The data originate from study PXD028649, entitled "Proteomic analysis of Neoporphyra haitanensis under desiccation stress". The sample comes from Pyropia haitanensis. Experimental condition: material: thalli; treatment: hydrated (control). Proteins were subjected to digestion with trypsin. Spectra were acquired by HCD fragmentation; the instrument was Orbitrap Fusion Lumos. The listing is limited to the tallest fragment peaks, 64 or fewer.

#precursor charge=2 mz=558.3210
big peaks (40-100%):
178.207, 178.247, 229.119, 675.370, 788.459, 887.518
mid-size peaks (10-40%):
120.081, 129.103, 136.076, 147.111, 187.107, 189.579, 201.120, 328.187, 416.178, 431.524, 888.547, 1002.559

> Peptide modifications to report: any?
Nope.

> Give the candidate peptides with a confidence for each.
1. LDVLSNDVLK	confident, 99%

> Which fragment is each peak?
129.103 -> y1-H2O, 147.111 -> y1, 201.120 -> a2, 229.119 -> b2, 328.187 -> b3, 416.178 -> int(SNDV), 675.370 -> y6, 788.459 -> y7, 887.518 -> y8, 1002.559 -> y9

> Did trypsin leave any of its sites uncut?
No, none.